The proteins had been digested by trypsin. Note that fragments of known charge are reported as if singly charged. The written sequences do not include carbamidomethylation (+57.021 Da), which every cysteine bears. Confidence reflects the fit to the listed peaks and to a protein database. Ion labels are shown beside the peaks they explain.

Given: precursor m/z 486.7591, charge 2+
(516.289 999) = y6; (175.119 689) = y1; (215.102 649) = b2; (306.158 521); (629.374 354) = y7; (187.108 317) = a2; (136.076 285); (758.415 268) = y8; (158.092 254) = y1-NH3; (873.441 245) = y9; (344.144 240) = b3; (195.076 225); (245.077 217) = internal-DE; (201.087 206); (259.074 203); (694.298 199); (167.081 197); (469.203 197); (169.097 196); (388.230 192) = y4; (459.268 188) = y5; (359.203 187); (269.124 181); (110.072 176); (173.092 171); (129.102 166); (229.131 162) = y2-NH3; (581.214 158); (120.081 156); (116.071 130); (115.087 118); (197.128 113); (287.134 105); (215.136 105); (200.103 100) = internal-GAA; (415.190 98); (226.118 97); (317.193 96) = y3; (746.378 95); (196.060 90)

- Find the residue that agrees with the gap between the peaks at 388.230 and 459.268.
  That is a gap of 71.038, so it matches alanine (A) (residue mass 71.037).

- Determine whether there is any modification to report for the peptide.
  Nope.

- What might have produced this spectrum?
  VDELGAAAAR
Assignment confidence: very high
Could also be: none